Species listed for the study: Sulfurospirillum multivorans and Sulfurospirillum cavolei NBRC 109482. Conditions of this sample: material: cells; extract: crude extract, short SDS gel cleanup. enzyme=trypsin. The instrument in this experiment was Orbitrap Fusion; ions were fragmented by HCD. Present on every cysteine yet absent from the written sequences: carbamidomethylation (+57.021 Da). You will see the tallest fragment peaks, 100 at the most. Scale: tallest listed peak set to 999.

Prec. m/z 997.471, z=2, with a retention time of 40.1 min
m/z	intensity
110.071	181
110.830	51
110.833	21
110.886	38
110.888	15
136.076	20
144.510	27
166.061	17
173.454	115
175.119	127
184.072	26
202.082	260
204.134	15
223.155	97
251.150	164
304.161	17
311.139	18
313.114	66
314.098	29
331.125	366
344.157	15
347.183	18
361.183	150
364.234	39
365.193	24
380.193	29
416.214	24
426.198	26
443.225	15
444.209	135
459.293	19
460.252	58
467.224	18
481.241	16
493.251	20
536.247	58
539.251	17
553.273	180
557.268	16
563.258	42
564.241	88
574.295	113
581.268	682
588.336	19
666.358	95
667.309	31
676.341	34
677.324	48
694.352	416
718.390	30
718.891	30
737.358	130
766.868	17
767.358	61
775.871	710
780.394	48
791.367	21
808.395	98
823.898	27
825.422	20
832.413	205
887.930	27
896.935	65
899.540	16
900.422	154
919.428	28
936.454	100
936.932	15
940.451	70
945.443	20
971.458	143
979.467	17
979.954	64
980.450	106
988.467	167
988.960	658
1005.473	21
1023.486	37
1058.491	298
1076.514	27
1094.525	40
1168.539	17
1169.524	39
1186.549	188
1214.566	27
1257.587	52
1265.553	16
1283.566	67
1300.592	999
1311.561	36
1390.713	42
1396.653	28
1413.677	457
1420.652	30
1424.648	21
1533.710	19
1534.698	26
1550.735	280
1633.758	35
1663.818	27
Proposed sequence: NSEIHINQSAYYNVGER
Reliability: confident
Next best: n/a
Elemental formula: C85H128N26O30; Intensity explained: 90%; Organism: Sulfurospirillum multivorans; Neutral mass: 1992.927 Da; Residues the ladder does not order: none
Fragment annotation: [(110.071, "Imm-H"), (136.076, "Imm-Y"), (175.119, "y1"), (184.072, "b2-H2O"), (202.082, "b2"), (223.155, "internal IH-CO"), (251.150, "internal IH"), (304.161, "y2"), (313.114, "b3-H2O"), (314.098, "b3-NH3"), (331.125, "b3"), (344.157, "y3-NH3"), (361.183, "y3"), (364.234, "internal IHI"), (365.193, "internal HIN"), (380.193, "internal EIH"), (416.214, "a4"), (426.198, "b4-H2O"), (443.225, "y4-NH3"), (444.209, "b4"), (460.252, "y4"), (467.224, "internal SEIH"), (493.251, "internal HINQ"), (539.251, "b10-NH3^2+"), (553.273, "a5"), (557.268, "y5-NH3"), (563.258, "b5-H2O"), (564.241, "b5-NH3"), (574.295, "y5"), (581.268, "b5"), (666.358, "a6"), (676.341, "b6-H2O"), (677.324, "b6-NH3"), (694.352, "b6"), (737.358, "y6"), (766.868, "y13-H2O^2+"), (767.358, "y13-NH3^2+"), (775.871, "y13^2+"), (791.367, "b7-NH3"), (808.395, "b7"), (823.898, "y14-NH3^2+"), (832.413, "y14^2+"), (887.930, "y15-H2O^2+"), (896.935, "y15^2+"), (900.422, "y7"), (919.428, "b8-NH3"), (936.454, "b8"), (940.451, "y16^2+"), (971.458, "y8"), (988.467, "parent-H2O^2+"), (988.960, "parent-NH3^2+"), (1005.473, "b9-H2O"), (1023.486, "b9"), (1058.491, "y9"), (1076.514, "b10-H2O"), (1094.525, "b10"), (1168.539, "y10-H2O"), (1169.524, "y10-NH3"), (1186.549, "y10"), (1257.587, "b11"), (1283.566, "y11-NH3"), (1300.592, "y11"), (1396.653, "y12-NH3"), (1413.677, "y12"), (1420.652, "b12"), (1533.710, "y13-NH3"), (1534.698, "b13"), (1550.735, "y13"), (1633.758, "b14"), (1663.818, "y14")]